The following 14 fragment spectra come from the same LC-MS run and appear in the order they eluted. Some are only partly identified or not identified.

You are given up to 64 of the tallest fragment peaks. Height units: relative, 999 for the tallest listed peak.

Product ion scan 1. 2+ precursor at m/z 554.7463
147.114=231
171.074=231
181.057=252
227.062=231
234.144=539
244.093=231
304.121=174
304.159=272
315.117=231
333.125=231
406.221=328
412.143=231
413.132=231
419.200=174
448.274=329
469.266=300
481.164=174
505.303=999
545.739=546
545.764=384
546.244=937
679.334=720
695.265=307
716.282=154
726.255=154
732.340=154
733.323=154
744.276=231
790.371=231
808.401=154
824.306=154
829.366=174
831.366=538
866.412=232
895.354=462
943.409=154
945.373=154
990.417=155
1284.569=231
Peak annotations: y5 at 505.303; parent-NH3++ at 546.244; y6 at 679.334; parent-H2O++ at 545.739; y2 at 234.144; y4 at 448.274; y1 at 147.114; b2-NH3 at 227.062; b2 at 244.093; internal C[+71.0371]GT at 333.125; b4-H2O at 412.143; b4-NH3 at 413.132; b7-H2O at 744.276; y7-H2O at 790.371; y7 at 808.401; b9-NH3 at 945.373
ID: QDGEC[+71.0371]GTLSK [fairly confident]
Measured neutral mass: 1107.478 Da

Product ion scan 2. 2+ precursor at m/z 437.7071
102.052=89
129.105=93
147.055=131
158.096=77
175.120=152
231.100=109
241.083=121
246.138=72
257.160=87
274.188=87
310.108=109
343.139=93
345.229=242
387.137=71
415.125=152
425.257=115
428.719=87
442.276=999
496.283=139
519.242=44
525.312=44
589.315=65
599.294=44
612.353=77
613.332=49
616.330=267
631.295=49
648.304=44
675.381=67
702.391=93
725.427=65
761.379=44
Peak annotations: y4 at 442.276; y5 at 616.330; y3 at 345.229; y1 at 175.120; b3-H2O at 415.125; b2-H2O at 241.083; y4-NH3 at 425.257; a2 at 231.100; y2-NH3 at 257.160; y2 at 274.188; y5-NH3 at 599.294
ID: EEC[+71.0371]PAVR [fairly confident]
Measured neutral mass: 873.400 Da

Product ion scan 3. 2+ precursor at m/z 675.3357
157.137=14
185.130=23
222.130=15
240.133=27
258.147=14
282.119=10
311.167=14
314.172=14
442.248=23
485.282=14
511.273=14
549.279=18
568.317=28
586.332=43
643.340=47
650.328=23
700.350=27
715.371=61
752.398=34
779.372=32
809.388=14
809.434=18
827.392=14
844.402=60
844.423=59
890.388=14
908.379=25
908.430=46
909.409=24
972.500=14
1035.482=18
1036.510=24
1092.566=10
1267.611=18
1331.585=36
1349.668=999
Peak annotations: parent at 1349.668; y7-CH4SO at 715.371; parent-CH4SO++ at 643.340; y6-CH4SO at 586.332; y7 at 779.372; b6 at 700.350; y9 at 1036.510; b2 at 185.130; y6 at 650.328; y5 at 549.279; b3 at 314.172; y5-CH4SO at 485.282
ID: LAEKEETGVAM(+15.99)R [fairly confident]
Error: -6.5 ppm; Bond coverage: 5 of 11; Measured neutral mass: 1348.657 Da

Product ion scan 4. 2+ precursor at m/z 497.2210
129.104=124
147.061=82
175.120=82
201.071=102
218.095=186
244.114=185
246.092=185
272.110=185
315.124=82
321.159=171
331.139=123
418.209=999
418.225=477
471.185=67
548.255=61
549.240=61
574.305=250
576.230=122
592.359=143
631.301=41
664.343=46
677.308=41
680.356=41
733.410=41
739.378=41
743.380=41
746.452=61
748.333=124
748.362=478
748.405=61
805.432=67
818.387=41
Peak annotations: y3 at 418.209; y6 at 748.362; y5 at 574.305; a2 at 218.095; b2 at 246.092; y2 at 321.159; y1-H2O at 129.104; b5 at 576.230
ID: AC[+71.0371]C[+71.0371]GVPC[+71.0371]K [fairly confident]
Measured neutral mass: 992.427 Da

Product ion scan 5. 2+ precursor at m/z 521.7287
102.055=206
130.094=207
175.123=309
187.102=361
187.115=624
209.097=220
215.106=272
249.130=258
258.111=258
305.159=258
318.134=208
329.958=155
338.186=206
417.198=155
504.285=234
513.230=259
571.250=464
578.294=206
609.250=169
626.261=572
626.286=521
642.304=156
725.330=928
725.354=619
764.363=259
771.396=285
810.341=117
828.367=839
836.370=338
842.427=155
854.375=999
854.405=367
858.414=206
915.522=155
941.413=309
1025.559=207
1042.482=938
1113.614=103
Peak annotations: y6 at 854.375; y5 at 725.330; y4 at 626.261; y6-H2O at 836.370; y7 at 941.413; parent-NH3++ at 513.230; b3 at 318.134; y2 at 338.186; imm. E at 102.055; y4-NH3 at 609.250; b4 at 417.198
ID: TSEVNC[+71.0371]YR [fairly confident]
Measured neutral mass: 1041.443 Da

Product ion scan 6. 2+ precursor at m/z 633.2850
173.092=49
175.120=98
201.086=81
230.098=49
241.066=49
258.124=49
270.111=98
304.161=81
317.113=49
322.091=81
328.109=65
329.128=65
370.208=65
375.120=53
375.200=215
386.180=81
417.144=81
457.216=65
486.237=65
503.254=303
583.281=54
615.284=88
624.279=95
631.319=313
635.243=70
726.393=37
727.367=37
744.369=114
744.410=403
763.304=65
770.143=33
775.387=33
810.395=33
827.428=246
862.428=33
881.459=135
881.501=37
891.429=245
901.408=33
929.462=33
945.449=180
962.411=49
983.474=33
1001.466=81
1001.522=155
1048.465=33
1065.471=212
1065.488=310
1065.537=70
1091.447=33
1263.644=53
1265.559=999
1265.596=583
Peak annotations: parent at 1265.559; y6 at 744.410; y5 at 631.319; y8 at 1065.488; y4 at 503.254; y7 at 891.429; y3 at 375.200; y1 at 175.120; parent-H2O++ at 624.279; b2 at 201.086; y2 at 304.161; b5 at 635.243; b6 at 763.304; internal LQQ at 370.208; y4-NH3 at 486.237; a2 at 173.092; b8 at 962.411; y6-NH3 at 727.367; y6-H2O at 726.393; y8-NH3 at 1048.465; b9 at 1091.447
ID: AEC[+71.0371]M[+15.9949]LQQAER [fairly confident]
Measured neutral mass: 1264.555 Da

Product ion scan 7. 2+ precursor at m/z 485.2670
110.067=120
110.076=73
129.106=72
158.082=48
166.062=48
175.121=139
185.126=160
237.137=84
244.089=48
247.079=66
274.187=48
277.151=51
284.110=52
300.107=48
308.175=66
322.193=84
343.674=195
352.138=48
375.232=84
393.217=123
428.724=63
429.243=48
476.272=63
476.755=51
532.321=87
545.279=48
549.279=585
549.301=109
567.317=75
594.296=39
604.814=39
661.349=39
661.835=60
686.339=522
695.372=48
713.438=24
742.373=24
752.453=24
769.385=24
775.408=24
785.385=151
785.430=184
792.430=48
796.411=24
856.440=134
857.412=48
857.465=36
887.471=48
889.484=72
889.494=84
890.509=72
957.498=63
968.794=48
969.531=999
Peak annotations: parent at 969.531; y4 at 549.279; y5 at 686.339; y5++ at 343.674; b2 at 185.126; y1 at 175.121; y7 at 856.440; y3 at 375.232; y7++ at 428.724; parent-H2O++ at 476.272; parent-NH3++ at 476.755; y2 at 274.187
ID: IAVHC[+71.0371]TVR [fairly confident]
Measured neutral mass: 968.519 Da

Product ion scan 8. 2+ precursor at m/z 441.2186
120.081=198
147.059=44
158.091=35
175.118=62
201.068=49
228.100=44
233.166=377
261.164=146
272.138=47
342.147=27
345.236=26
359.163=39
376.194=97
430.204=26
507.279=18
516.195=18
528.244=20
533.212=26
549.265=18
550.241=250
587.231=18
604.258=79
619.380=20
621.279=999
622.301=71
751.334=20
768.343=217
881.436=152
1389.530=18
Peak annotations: y5 at 621.279; a2 at 233.166; y4 at 550.241; y6 at 768.343; imm. F at 120.081; parent at 881.436; b2 at 261.164; y3 at 376.194; y5-NH3 at 604.258; y1 at 175.118; y2-NH3 at 272.138; y3-NH3 at 359.163; y1-NH3 at 158.091; y4-NH3 at 533.212
ID: LFAC[+71.0371]SNR [fairly confident]
Measured neutral mass: 880.423 Da

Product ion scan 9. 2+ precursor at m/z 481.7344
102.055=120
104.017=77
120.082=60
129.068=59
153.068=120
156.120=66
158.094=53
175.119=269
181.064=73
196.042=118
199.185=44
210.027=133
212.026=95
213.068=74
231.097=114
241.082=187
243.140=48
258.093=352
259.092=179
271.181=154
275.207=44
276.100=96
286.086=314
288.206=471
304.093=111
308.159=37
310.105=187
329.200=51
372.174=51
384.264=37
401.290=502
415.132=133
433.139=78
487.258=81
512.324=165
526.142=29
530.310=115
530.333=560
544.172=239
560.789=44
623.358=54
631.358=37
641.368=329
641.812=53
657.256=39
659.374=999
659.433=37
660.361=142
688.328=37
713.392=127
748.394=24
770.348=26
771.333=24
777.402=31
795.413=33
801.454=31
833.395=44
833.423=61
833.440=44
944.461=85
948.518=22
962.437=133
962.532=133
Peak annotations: y5 at 659.374; y4 at 530.333; y3 at 401.290; y2 at 288.206; y5-H2O at 641.368; b2-H2O at 286.086; y1 at 175.119; b4-H2O at 544.172; internal EE-H2O at 241.082; internal EE at 259.092; y4-H2O at 512.324; y2-NH3 at 271.181; b3-H2O at 415.132; a1 at 102.055; internal EE-CO at 231.097; b2 at 304.093; a2 at 276.100; b3 at 433.139; y6 at 833.423; y1-NH3 at 158.094; b5-H2O at 657.256; y3-NH3 at 384.264; b6-H2O at 770.348
ID: EC[+71.0371]EEIIR [fairly confident]
Measured neutral mass: 961.454 Da

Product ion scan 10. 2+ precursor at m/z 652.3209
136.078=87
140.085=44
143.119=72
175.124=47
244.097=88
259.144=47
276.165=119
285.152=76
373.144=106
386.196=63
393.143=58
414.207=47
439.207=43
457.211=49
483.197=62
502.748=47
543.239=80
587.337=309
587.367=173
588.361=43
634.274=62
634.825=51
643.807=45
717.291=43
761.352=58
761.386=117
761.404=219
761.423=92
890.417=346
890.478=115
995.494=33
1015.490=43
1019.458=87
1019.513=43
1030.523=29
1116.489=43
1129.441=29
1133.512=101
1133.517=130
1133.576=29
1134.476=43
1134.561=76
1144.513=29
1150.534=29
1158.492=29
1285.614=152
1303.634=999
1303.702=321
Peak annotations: y6 at 761.404; y9 at 1133.517; y2 at 276.165; b5 at 543.239; b3 at 285.152; a2 at 143.119; y2-NH3 at 259.144; parent-NH3++ at 643.807; b6 at 717.291; y9-NH3 at 1116.489
ID: AVNEEC[+71.0371]PTITR [fairly confident]
Measured neutral mass: 1302.627 Da

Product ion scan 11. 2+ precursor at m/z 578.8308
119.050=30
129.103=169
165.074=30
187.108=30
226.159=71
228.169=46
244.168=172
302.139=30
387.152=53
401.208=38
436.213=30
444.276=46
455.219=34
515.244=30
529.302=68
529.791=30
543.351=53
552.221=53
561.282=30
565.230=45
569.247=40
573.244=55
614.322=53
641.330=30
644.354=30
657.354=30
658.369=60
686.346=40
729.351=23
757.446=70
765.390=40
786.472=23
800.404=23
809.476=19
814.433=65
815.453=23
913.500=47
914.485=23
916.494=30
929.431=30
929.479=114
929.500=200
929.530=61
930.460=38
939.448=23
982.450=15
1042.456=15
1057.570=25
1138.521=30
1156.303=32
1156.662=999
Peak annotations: parent at 1156.662; y9 at 929.500; y2 at 244.168; y1-H2O at 129.103; y7 at 757.446; y10++ at 529.302; b8 at 814.433; y6 at 658.369; internal GDVD at 387.152; y5 at 543.351; b6 at 614.322; b9 at 913.500; b2 at 228.169; y4 at 444.276; y10 at 1057.570
ID: VKGDVDVTVPK [leaning] / VKGDVDVSLPK [doubtful]
Different peptides fit this precursor.
Measured neutral mass: 1155.647 Da

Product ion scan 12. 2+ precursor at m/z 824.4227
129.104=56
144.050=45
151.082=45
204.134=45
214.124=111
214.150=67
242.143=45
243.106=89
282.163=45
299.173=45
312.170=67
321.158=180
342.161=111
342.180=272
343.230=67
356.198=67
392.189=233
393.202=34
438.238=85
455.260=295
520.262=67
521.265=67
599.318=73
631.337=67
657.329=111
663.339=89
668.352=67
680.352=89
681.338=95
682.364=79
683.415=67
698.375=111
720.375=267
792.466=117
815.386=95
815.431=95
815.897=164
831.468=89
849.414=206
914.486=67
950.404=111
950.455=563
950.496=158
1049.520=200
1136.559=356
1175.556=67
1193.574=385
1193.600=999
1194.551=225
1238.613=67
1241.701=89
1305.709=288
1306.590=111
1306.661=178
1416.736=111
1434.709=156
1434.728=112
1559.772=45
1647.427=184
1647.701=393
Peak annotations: y8 at 950.455; y11 at 1193.574; y10 at 1136.559; b4 at 455.260; b3 at 342.180; y6 at 720.375; y3 at 392.189; y7 at 849.414; y9 at 1049.520; y2 at 321.158; y12 at 1306.661; parent-NH3++ at 815.897; y13 at 1434.728; b7 at 698.375; y13-H2O at 1416.736; parent-H2O++ at 815.431; internal NQ at 243.106; b4-NH3 at 438.238; b6 at 599.318; y4 at 520.262; y11-H2O at 1175.556; b12-H2O at 1238.613; internal QIG at 299.173
ID: VNQIGSVTESLQAC[+71.0371]K [leaning] / VNQIGSVTESIQAC[+71.0371]K [doubtful]
Mass alone cannot separate the I and L versions.
Measured neutral mass: 1646.831 Da

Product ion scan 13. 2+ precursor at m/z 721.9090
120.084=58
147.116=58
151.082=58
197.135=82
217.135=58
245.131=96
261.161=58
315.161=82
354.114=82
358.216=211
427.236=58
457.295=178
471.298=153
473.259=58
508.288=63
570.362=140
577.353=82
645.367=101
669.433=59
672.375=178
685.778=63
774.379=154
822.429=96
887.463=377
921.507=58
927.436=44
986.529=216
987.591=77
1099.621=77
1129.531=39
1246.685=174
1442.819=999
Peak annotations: y7 at 887.463; y8 at 986.529; y11++ at 672.375; y10 at 1246.685; y6 at 774.379; y4 at 471.298; internal PFLVL at 570.362; y9 at 1099.621; b6 at 669.433
ID: VPFLVLEC[+71.0371]PNLK [fairly confident]
Measured neutral mass: 1441.803 Da

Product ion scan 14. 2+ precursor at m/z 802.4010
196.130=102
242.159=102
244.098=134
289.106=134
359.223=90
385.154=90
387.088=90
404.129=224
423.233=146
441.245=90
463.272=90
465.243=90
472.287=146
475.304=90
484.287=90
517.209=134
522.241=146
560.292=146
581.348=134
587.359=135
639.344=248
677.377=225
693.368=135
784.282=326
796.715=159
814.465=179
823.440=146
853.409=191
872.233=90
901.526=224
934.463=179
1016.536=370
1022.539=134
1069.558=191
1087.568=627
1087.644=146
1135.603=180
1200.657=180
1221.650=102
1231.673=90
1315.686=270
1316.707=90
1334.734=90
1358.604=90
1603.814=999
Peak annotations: y10 at 1087.568; y9 at 1016.536; y12 at 1315.686; b3 at 404.129; y8 at 901.526; y10-H2O at 1069.558; y11 at 1200.657; y7 at 814.465; y5 at 587.359; b4 at 517.209; b12 at 1358.604
ID: NC[+71.0371]DLADSVQDLLAR [fairly confident]
Measured neutral mass: 1602.787 Da

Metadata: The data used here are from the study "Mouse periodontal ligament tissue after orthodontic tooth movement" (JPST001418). The material is from Mus musculus. Sample conditions: strain: C57BL/6J; material: periodontal ligament, mesial side (compression); treatment: orthodontic tooth movement (Ni-Ti coil spring, 25 gf); time: 14 days. Digestion protease: trypsin. Spectra were acquired on TripleTOF 5600.